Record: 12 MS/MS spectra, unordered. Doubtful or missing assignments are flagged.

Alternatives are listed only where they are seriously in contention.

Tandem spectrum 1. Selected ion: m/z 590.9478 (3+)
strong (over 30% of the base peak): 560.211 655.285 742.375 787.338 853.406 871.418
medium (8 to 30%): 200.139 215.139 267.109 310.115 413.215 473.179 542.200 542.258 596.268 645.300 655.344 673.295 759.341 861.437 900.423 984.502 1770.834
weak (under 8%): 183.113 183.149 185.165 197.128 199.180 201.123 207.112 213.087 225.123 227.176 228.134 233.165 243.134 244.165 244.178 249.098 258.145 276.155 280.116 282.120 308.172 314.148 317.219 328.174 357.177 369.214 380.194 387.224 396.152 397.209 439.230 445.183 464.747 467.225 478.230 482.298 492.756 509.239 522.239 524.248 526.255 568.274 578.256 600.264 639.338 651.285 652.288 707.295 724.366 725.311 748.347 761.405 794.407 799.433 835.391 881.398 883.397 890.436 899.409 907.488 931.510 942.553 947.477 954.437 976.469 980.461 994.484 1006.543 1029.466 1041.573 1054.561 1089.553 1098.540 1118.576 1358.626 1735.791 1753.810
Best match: [Formyl]-SGHYSINLESLEHEK [fairly confident]
Molecular formula: C76H115N21O28
Monoisotopic mass: 1769.8220 Da
Precursor mass error: -0.3 ppm
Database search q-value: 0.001
Order taken from the database: S1-H3, E14-K15
Peaks accounted for: 183.113 SI-H2O internal, 200.139 IN-CO internal, 201.123 SI internal, 207.112 y_3 2+, 215.139 LE-CO internal, 225.123 LE-H2O internal, 228.134 IN internal, 243.134 LE internal, 249.098 EH-H2O internal, 258.145 y_2-H2O, 267.109 EH internal, 276.155 y_2, 282.120 a_3, 310.115 b_3, 328.174 y_5 2+, 357.177 NLE internal, 380.194 LEH internal, 396.152 EHE internal, 413.215 y_3, 445.183 a_4, 467.225 SLEH internal, 473.179 b_4, 478.230 YSIN internal, 492.756 y_8 2+, 509.239 LEHE internal, 524.248 y_4-H2O, 542.200 b_5-H2O, 542.258 y_4, 560.211 b_5, 645.300 a_6, 655.285 b_6-H2O, 655.344 y_5, 673.295 b_6, 724.366 y_6-H2O, 742.375 y_6, 748.347 b_13 2+, 759.341 a_7, 787.338 b_7, 853.406 y_7-H2O, 871.418 y_7, 883.397 b_8-NH3, 900.423 b_8, 984.502 y_8, 1029.466 b_9, 1098.540 y_9, 1358.626 b_12, 1770.834 precursor

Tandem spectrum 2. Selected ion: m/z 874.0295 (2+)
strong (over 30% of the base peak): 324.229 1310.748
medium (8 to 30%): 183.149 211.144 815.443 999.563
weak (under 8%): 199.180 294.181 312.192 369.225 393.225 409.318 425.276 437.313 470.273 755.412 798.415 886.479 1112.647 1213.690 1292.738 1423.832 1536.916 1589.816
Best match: PILIPTLLAPPIDAFR [confident]
Molecular formula: C85H139N19O20
Monoisotopic mass: 1746.0444 Da
Precursor mass error: +0.0 ppm
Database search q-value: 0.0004
Order taken from the database: P1-I2, P10-D13, A14-R16
Peaks accounted for: 183.149 a_2, 211.144 b_2, 294.181 IPT-H2O internal, 312.192 IPT internal, 324.229 b_3, 393.225 y_3, 409.318 a_4, 425.276 LIPT internal, 437.313 b_4, 798.415 y_7-NH3, 815.443 y_7, 886.479 y_8, 999.563 y_9, 1112.647 y_10, 1213.690 y_11, 1292.738 y_12-H2O, 1310.748 y_12, 1423.832 y_13, 1536.916 y_14

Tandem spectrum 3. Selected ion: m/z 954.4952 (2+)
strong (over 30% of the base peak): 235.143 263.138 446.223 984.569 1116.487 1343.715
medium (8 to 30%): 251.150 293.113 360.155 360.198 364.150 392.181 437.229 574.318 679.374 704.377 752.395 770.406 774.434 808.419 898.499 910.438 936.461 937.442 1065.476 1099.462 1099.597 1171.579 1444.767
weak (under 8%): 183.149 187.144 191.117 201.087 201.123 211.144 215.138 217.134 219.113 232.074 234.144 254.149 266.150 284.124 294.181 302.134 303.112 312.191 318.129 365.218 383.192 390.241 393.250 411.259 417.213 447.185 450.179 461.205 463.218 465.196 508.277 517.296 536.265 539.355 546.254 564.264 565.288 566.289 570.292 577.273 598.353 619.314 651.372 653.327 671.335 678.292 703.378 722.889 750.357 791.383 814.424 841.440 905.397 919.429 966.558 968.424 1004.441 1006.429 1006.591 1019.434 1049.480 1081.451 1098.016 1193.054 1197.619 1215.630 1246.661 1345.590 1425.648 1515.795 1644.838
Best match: VYEATPFDPITVKPSDK via the M+1 peak [confident]
Molecular formula: C88H135N19O28
Monoisotopic mass: 1905.9724 Da
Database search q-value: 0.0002
Order taken from the database: V1-Y2, P9-I10, T11-V12, P14-K17
Peaks accounted for: 183.149 PI-CO internal, 187.144 IT-CO internal, 201.087 EA internal, 201.123 TV internal, 211.144 PI internal, 215.138 IT internal, 235.143 a_2, 263.138 b_2, 284.124 EAT-H2O internal, 293.113 YE internal, 294.181 PIT-H2O internal, 302.134 EAT internal, 312.191 PIT internal, 360.155 PFD internal, 364.150 YEA internal, 392.181 b_3, 411.259 PITV internal, 417.213 ATPF internal, 446.223 y_4, 461.205 TPFD internal, 463.218 b_4, 465.196 YEAT internal, 539.355 PITVK internal, 546.254 b_5-H2O, 564.264 b_5, 570.292 PFDPI internal, 574.318 y_5, 671.335 PFDPIT internal, 722.889 y_13 2+, 774.434 y_7, 814.424 b_15-H2O 2+, 905.397 b_8-H2O, 966.558 y_9-H2O, 984.569 y_9, 1099.597 y_10, 1246.661 y_11, 1343.715 y_12, 1444.767 y_13, 1515.795 y_14, 1644.838 y_15

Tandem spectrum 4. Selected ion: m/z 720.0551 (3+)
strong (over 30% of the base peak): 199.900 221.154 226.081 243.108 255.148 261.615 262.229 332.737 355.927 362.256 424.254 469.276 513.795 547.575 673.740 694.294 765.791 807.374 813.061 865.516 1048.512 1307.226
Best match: NQLLPVISMLLQLDSTDEK via the M+1 peak [fairly confident]
Molecular formula: C94H161N23O32S
Monoisotopic mass: 2156.1399 Da
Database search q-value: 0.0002
Order taken from the database: N1-Q2, P5-S8, M9-L10, L11-Q12, D14-K19
Peaks accounted for: 226.081 b_2-NH3, 243.108 b_2, 469.276 b_4, 694.294 y_6, 807.374 y_7, 865.516 b_8, 1048.512 y_9

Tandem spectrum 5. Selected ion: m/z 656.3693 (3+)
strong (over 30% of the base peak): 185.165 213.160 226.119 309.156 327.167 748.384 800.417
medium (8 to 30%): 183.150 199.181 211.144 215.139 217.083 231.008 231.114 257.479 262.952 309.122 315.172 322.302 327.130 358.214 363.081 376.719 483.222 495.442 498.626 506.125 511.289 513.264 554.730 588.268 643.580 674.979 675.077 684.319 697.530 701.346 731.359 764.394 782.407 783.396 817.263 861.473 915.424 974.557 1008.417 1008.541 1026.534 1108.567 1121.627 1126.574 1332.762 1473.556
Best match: VISSTFPLFLINTSEVAK via the M+1 peak [fairly confident]
Molecular formula: C92H148N20O27
Monoisotopic mass: 1965.0823 Da
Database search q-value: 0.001
Order taken from the database: V1-I2, S3-L8, T13-K18
Peaks accounted for: 185.165 a_2, 213.160 b_2, 358.214 FPL internal, 731.359 y_7-NH3, 748.384 y_7, 861.473 y_8, 974.557 y_9, 1121.627 y_10, 1332.762 b_12

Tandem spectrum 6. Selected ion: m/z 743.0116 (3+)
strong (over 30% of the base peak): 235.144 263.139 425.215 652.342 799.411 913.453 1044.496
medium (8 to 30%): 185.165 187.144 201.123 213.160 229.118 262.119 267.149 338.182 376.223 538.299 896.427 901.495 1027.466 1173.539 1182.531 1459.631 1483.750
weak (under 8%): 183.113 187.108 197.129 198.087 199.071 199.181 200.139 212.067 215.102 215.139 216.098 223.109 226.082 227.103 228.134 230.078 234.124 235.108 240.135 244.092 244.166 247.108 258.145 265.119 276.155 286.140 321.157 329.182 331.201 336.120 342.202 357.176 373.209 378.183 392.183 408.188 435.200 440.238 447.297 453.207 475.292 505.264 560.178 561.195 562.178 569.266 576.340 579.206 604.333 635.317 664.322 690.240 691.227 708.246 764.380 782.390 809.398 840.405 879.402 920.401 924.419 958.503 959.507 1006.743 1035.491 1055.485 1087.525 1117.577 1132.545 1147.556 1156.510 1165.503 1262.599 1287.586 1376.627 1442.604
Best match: YVLVEYGDNEMNFNISYR via the M+1 peak [confident]
Molecular formula: C100H144N24O32S
Monoisotopic mass: 2225.0099 Da
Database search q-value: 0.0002
Order taken from the database: Y1-V2, G7-D8, Y17-R18
Peaks accounted for: 183.113 IS-H2O internal, 185.165 VL-CO internal, 200.139 NI-CO internal, 201.123 IS internal, 213.160 VL internal, 216.098 NE-CO internal, 226.082 NE-H2O internal, 228.134 NI internal, 229.118 VE internal, 230.078 DN internal, 234.124 NF-CO internal, 235.144 a_2, 244.092 NE internal, 262.119 NF internal, 263.139 b_2, 321.157 y_2-NH3, 336.120 YGD internal, 338.182 y_2, 342.202 LVE internal, 376.223 b_3, 392.183 VEY internal, 408.188 y_3-NH3, 425.215 y_3, 447.297 a_4, 475.292 b_4, 505.264 LVEY internal, 538.299 y_4, 576.340 a_5, 604.333 b_5, 635.317 y_5-NH3, 652.342 y_5, 782.390 y_6-NH3, 799.411 y_6, 896.427 y_7-NH3, 913.453 y_7, 1027.466 y_8-NH3, 1044.496 y_8, 1156.510 y_9-NH3, 1165.503 b_10-NH3, 1173.539 y_9, 1182.531 b_10, 1287.586 y_10, 1442.604 y_12-NH3, 1459.631 y_12

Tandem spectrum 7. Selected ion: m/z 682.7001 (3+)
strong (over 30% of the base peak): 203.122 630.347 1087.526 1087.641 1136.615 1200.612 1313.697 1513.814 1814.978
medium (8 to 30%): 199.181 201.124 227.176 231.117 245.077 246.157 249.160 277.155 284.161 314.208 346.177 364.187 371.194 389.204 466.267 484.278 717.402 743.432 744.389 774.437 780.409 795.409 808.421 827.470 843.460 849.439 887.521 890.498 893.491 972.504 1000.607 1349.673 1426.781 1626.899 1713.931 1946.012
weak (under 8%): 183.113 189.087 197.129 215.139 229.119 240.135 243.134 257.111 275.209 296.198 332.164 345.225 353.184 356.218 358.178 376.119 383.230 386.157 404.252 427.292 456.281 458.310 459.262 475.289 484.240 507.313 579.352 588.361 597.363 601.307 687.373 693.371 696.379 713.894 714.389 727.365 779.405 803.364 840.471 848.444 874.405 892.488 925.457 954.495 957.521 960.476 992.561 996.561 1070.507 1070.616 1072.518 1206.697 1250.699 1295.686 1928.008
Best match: VMTSISILLDEVNPEEKK via the M+1 peak [confident]
Molecular formula: C89H153N21O31S
Monoisotopic mass: 2044.0762 Da
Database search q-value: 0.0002
Order taken from the database: P14-E15
Peaks accounted for: 183.113 SI-H2O internal, 189.087 TS internal, 199.181 IL-CO internal, 201.124 SI internal, 203.122 a_2, 227.176 IL internal, 229.119 LD internal, 231.117 b_2, 245.077 DE internal, 275.209 y_2, 296.198 ISI-H2O internal, 314.208 ISI internal, 332.164 b_3, 364.187 y_6-NH3 2+, 389.204 TSIS internal, 404.252 y_3, 427.292 ISIL internal, 484.240 PEEK internal, 601.307 b_6-H2O, 630.347 y_5, 713.894 y_12 2+, 714.389 b_7-H2O, 727.365 y_6-NH3, 744.389 y_6, 827.470 b_8-H2O, 843.460 y_7, 954.495 y_8-H2O, 972.504 y_8, 1070.507 y_9-NH3, 1087.526 y_9, 1200.612 y_10, 1295.686 y_11-H2O, 1313.697 y_11, 1426.781 y_12, 1513.814 y_13, 1626.899 y_14, 1713.931 y_15, 1814.978 y_16, 1928.008 y_17-H2O, 1946.012 y_17

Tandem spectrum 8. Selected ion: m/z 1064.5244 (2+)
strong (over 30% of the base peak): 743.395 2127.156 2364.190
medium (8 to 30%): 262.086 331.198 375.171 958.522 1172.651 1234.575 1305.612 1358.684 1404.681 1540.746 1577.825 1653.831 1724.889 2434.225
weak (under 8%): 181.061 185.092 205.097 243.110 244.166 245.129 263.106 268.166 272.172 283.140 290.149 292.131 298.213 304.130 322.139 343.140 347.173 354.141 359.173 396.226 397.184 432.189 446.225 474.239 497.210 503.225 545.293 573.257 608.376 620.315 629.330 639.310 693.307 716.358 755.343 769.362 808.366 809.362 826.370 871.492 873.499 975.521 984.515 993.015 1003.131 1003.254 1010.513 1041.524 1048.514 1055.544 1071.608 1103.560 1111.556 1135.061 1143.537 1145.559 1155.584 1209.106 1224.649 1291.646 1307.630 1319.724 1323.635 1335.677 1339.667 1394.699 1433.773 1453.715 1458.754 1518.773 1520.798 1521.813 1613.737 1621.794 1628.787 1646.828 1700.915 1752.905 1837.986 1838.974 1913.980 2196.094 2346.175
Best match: NM[Oxidation]IVISNDITYNIGSFGPR via the M+1 peak [fairly confident]
Molecular formula: C93H147N25O30S
Monoisotopic mass: 2126.0466 Da
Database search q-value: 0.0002
Order taken from the database: N1-M2, Y11-I13, G14-G17, P18-R19
Peaks accounted for: 262.086 b_2, 272.172 y_2, 347.173 a_3, 375.171 b_3, 474.239 b_4, 620.315 y_6, 1010.513 y_9, 1111.556 y_10, 1224.649 y_11, 1339.667 y_12, 1453.715 y_13, 1540.746 y_14, 1653.831 y_15, 1752.905 y_16

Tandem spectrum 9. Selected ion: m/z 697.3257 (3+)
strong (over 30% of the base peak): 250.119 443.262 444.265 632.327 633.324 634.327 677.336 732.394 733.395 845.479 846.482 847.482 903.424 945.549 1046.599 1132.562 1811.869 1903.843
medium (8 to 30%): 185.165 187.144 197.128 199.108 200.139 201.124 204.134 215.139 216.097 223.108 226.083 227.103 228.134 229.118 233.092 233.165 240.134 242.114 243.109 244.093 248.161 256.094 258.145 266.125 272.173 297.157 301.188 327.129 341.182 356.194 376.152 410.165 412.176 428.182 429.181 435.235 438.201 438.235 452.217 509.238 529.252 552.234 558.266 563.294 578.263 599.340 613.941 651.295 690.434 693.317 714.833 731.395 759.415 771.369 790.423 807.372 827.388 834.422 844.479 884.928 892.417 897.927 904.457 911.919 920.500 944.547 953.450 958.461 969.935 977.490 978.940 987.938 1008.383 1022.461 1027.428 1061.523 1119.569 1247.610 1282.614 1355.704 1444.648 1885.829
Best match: N[Deamidated]YPPSTFYSQNINQYPR [fairly confident]
Molecular formula: C95H132N24O30
Monoisotopic mass: 2088.9541 Da
Precursor mass error: +0.6 ppm
Order taken from the database: N1-Y2, P4-F7, S9-Q10, P16-R17
Peaks accounted for: 272.173 y_2, 376.152 b_3, 435.235 y_3, 563.294 y_4, 677.336 y_5, 790.423 y_6, 897.927 y_15-NH3 2+, 904.457 y_7, 1119.569 y_9, 1282.614 y_10, 1811.869 y_15

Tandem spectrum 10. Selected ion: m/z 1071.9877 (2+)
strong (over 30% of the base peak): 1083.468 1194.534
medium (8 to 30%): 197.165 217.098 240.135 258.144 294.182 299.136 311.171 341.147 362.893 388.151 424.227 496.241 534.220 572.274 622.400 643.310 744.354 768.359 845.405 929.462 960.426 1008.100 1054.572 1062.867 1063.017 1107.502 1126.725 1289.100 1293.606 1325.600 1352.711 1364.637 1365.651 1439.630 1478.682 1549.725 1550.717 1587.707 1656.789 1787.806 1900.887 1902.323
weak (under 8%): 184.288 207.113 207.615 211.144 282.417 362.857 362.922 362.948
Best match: FSAGTEANAVSFDTTFSDFK via the M+1 peak [confident]
Molecular formula: C96H136N22O34
Monoisotopic mass: 2140.9589 Da
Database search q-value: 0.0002
Order taken from the database: F1-E6, S17-D18, F19-K20
Peaks accounted for: 207.113 a_2, 217.098 b_2-H2O, 240.135 AVS-H2O internal, 258.144 AVS internal, 294.182 y_2, 496.241 y_4, 643.310 y_5, 744.354 y_6, 845.405 y_7, 960.426 y_8, 1107.502 y_9, 1194.534 y_10, 1293.606 y_11, 1364.637 y_12, 1365.651 y_12 isotope, 1478.682 y_13, 1549.725 y_14, 1550.717 y_14 isotope

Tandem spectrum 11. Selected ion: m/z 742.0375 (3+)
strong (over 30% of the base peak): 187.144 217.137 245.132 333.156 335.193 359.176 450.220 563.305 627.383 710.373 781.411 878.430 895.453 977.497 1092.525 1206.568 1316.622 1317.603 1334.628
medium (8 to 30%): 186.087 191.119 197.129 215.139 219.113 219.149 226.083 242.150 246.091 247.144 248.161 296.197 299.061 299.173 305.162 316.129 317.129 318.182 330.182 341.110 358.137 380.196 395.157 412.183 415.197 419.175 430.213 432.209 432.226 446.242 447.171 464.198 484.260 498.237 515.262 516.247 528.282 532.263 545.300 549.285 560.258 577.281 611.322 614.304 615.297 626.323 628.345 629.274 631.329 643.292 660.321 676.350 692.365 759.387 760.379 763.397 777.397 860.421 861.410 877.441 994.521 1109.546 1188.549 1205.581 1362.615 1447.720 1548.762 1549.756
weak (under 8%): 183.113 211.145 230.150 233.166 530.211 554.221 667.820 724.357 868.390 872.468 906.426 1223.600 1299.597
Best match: LMNAFVTIQN[Ammonia-loss]DVNAFIDSTK [tentative]; LMNAFVTIQNDVN[Ammonia-loss]AFIDSTK [doubtful]; LMNAFVTIQ[Ammonia-loss]NDVNAFIDSTK [doubtful]
The fragments leave the site open.
Peaks accounted for (first sequence): 186.087 NA internal, 187.144 TI-CO internal, 191.119 AF-CO internal, 197.129 TI-H2O internal, 215.139 TI internal, 217.137 a_2, 219.113 AF internal, 219.149 FV-CO internal, 226.083 QN[Ammonia-loss] internal, 230.150 y_2-H2O, 242.150 IQ internal, 245.132 b_2, 246.091 MN internal, 247.144 FV internal, 248.161 y_2, 317.129 MNA internal, 318.182 AFV internal, 333.156 NAF internal, 335.193 y_3, 341.110 QN[Ammonia-loss]D internal, 359.176 b_3, 430.213 b_4, 432.209 y_4-H2O, 432.226 NAFV internal, 446.242 NAFI internal, 450.220 y_4, 464.198 MNAF internal, 549.285 a_5, 560.258 b_5-NH3, 563.305 y_5, 577.281 b_5, 667.820 y_12 2+, 676.350 b_6, 692.365 y_6-H2O, 710.373 y_6, 724.357 y_13 2+, 759.387 b_7-H2O, 760.379 b_7-NH3, 763.397 y_7-H2O, 777.397 b_7, 781.411 y_7, 872.468 b_8-H2O, 877.441 y_8-H2O, 878.430 y_8-NH3, 895.453 y_8, 977.497 y_9-NH3, 994.521 y_9, 1092.525 y_10-NH3, 1109.546 y_10, 1188.549 y_11-H2O, 1206.568 y_11, 1316.622 y_12-H2O, 1317.603 y_12-NH3, 1334.628 y_12, 1447.720 y_13, 1548.762 y_14, 1549.756 y_14 isotope

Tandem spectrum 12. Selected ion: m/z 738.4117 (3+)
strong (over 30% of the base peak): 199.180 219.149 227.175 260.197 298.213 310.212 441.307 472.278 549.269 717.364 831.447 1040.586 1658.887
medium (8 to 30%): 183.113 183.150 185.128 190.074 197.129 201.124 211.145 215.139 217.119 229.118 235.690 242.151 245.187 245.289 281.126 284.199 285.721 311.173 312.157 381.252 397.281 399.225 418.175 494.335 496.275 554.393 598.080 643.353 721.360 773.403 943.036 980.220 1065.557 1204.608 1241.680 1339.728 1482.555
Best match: ILAVFVETPSNPLLNMPDLK via the M+2 peak [fairly confident]
Molecular formula: C102H167N23O29S
Monoisotopic mass: 2210.2021 Da
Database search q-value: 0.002
Order taken from the database: F5-N11, P12-L14, N15-M16, P17-D18, L19-K20
Peaks accounted for: 199.180 a_2, 227.175 b_2, 260.197 y_2, 284.199 LAV internal, 298.213 b_3, 397.281 b_4, 472.278 y_4, 717.364 y_6, 1040.586 y_9

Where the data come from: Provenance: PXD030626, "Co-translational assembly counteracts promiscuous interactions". Sample species: Saccharomyces cerevisiae. Enzymatic digestion was performed using trypsin. Instrument of acquisition: Orbitrap Fusion Lumos. Processing: isotope clusters collapsed and converted to charge 1; other peaks left as measured.